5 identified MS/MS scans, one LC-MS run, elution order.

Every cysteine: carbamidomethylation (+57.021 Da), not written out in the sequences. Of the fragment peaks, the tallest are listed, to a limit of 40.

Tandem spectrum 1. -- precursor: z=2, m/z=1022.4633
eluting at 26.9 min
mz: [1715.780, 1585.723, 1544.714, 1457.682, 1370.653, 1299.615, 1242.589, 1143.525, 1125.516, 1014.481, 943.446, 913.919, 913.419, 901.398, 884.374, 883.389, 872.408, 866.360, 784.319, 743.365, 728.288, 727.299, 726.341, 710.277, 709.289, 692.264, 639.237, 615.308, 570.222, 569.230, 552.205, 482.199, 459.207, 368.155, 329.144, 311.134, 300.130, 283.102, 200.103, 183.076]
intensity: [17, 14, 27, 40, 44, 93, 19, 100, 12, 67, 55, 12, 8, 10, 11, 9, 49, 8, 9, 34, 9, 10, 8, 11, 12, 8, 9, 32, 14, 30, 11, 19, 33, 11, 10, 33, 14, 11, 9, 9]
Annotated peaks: 459.207 -> y4; 615.308 -> y5; 743.365 -> y6; 872.408 -> y7; 943.446 -> y8; 1014.481 -> y9; 1143.525 -> y10; 1242.589 -> y11; 1299.615 -> y12; 1370.653 -> y13; 1457.682 -> y14; 1544.714 -> y15; 1715.780 -> y17; 329.144 -> b3; 901.398 -> b10; 1585.723 -> b16; 726.341 -> y6-NH3; 1125.516 -> y10-H2O; 913.419 -> y18-H2O 2+; 183.076 -> b2-H2O; 311.134 -> b3-H2O; 368.155 -> b4-H2O; 482.199 -> b5-H2O; 569.230 -> b6-H2O; 727.299 -> b8-H2O; 728.288 -> b8-NH3; 784.319 -> b9-H2O; 883.389 -> b10-H2O; 884.374 -> b10-NH3; 200.103 -> internal AQ; 300.130 -> internal QGN; 913.919 -> y18-H2O 2+ M+1
Suggested sequence: EAQGNSSAGVEAAEQRPVED (0.99)
Modifications: none
Backbone bonds with an ion: 13 of 19
Protein's organism: Homo sapiens

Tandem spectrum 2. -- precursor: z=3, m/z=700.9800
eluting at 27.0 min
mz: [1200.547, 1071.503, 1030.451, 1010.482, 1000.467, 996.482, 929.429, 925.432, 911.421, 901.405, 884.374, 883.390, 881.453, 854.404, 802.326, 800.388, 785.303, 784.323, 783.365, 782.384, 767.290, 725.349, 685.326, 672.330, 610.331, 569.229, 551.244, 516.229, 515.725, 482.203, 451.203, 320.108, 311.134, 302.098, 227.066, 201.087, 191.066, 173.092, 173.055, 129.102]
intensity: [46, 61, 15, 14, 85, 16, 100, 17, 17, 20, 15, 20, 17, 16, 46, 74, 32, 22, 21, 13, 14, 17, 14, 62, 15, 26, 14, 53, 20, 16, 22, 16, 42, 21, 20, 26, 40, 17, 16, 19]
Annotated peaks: 191.066 -> y2; 320.108 -> y3; 516.229 -> y5; 672.330 -> y6; 800.388 -> y7; 929.429 -> y8; 1000.467 -> y9; 1071.503 -> y10; 1200.547 -> y11; 201.087 -> b2; 802.326 -> b9; 901.405 -> b10; 1030.451 -> b11; 173.055 -> y2-H2O; 302.098 -> y3-H2O; 782.384 -> y7-H2O; 783.365 -> y7-NH3; 911.421 -> y8-H2O; 311.134 -> b3-H2O; 482.203 -> b5-H2O; 569.229 -> b6-H2O; 784.323 -> b9-H2O; 785.303 -> b9-NH3; 883.390 -> b10-H2O; 884.374 -> b10-NH3; 173.092 -> a2
Suggested sequence: EAQGNSSAGVEAAEQRPVEDG (0.90)
Modifications: none
Backbone bonds with an ion: 11 of 20
Protein's organism: Homo sapiens

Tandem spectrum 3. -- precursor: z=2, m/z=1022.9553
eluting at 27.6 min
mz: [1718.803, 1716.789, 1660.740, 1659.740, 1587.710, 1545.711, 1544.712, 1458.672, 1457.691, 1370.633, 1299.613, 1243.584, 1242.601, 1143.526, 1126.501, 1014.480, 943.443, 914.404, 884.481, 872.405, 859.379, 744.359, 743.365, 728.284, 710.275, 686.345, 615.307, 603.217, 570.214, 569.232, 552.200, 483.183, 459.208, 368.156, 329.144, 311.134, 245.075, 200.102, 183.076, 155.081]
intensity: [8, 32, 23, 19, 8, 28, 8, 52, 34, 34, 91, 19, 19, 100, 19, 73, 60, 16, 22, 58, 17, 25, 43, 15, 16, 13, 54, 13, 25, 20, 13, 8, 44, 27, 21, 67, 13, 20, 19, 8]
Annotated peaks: 459.208 -> y4; 615.307 -> y5; 743.365 -> y6; 872.405 -> y7; 943.443 -> y8; 1014.480 -> y9; 1143.526 -> y10; 1242.601 -> y11; 1299.613 -> y12; 1370.633 -> y13; 1457.691 -> y14; 1544.712 -> y15; 1659.740 -> y16; 329.144 -> b3; 245.075 -> y2-H2O; 1126.501 -> y10-NH3; 914.404 -> y18-NH3 2+; 183.076 -> b2-H2O; 311.134 -> b3-H2O; 368.156 -> b4-H2O; 483.183 -> b5-H2O; 570.214 -> b6-H2O; 728.284 -> b8-H2O; 200.102 -> internal AQ; 1660.740 -> y16 M+1
Suggested sequence: EAQGN[Deamidated]SSAGVEAAEQRPVED (0.99)
Modifications: deamidation on N5
Backbone bonds with an ion: 14 of 19
Protein's organism: Homo sapiens

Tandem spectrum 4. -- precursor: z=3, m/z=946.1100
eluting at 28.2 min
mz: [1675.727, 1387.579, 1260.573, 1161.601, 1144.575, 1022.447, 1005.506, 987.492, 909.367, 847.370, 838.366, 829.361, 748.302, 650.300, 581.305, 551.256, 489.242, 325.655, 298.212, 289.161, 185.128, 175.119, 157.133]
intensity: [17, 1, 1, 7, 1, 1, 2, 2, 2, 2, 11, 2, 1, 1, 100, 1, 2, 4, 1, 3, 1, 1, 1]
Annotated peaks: 175.119 -> y1; 289.161 -> y2; 551.256 -> y4; 909.367 -> y8; 1022.447 -> y9; 1675.727 -> y16; 838.366 -> y16 2+; 829.361 -> y16-H2O 2+
Suggested sequence: [Carbamyl]-TIDDGIFEVKATAGDTHLGGEDFDNR (0.90)
Modifications: carbamylation on the N-terminus
Backbone bonds with an ion: 6 of 25

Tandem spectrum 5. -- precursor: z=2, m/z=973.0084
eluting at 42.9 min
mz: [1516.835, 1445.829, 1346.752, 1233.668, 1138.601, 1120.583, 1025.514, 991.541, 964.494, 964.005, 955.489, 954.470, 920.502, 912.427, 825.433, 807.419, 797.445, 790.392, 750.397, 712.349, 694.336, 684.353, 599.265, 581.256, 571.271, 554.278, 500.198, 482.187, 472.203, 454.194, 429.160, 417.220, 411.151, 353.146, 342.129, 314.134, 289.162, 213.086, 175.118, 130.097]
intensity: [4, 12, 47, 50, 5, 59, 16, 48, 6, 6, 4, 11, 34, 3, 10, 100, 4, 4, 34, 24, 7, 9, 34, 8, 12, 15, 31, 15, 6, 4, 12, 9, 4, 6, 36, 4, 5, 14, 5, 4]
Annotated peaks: 175.118 -> y1; 289.162 -> y2; 417.220 -> y3; 554.278 -> y4; 750.397 -> y6; 807.419 -> y7; 920.502 -> y8; 991.541 -> y9; 1120.583 -> y10; 1233.668 -> y11; 1346.752 -> y12; 1445.829 -> y13; 213.086 -> b2; 342.129 -> b3; 429.160 -> b4; 500.198 -> b5; 599.265 -> b6; 712.349 -> b7; 825.433 -> b8; 954.470 -> b9; 1025.514 -> b10; 1138.601 -> b11; 790.392 -> y7-NH3; 411.151 -> b4-H2O; 482.187 -> b5-H2O; 581.256 -> b6-H2O; 694.336 -> b7-H2O; 314.134 -> a3; 472.203 -> a5; 571.271 -> a6; 684.353 -> a7; 964.005 -> p-H2O 2+; 964.494 -> p-NH3 2+
Suggested sequence: PDESAVLLEAIGPVHQNR (0.99)
Modifications: none
Backbone bonds with an ion: 15 of 17
Protein's organism: Homo sapiens

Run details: Source organism: Homo sapiens. The method of fragmentation was HCD.